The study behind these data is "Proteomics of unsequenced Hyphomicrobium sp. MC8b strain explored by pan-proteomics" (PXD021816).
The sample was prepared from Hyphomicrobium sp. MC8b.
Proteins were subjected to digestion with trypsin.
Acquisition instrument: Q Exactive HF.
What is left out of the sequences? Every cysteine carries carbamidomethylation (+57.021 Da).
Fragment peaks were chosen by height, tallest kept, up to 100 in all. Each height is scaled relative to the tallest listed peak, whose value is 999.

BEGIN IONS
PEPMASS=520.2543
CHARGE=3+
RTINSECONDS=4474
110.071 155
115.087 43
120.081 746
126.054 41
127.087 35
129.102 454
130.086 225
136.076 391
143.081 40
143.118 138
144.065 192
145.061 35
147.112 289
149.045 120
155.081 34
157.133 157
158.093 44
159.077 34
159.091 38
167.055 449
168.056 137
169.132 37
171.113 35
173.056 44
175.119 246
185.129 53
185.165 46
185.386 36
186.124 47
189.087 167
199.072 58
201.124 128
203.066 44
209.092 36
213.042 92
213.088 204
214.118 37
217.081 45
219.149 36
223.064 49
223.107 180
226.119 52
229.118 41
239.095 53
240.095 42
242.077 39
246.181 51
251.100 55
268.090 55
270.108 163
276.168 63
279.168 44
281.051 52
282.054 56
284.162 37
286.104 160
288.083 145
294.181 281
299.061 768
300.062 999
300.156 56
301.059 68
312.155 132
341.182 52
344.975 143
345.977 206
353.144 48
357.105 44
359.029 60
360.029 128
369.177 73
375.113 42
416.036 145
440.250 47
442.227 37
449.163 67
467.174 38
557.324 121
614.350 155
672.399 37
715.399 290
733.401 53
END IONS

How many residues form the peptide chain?
Length: 14 residues.

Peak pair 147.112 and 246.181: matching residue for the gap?
The spacing comes out at 99.069. That corresponds to valine (V), residue mass 99.068.

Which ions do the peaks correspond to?
Imm-F = 120.081 | y1-H2O+ = 129.102 | Imm-Y = 136.076 | y7+ = 715.399 | y1+ = 147.112 | y1-NH3+ = 130.086 | a2+ = 189.087 | internal-GPD = 270.108 | b3-H2O+ = 286.104 | y6+ = 614.350 | internal-PDV = 312.155 | y5+ = 557.324 | internal-GPDV = 369.177 | b4-H2O+ = 449.163 | b2-H2O+ = 199.072 | y2+ = 246.181 | b2+ = 217.081 | y5++ = 279.168 | b4+ = 467.174

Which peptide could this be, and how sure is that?
DTSYMFVTGPDVVK (99%)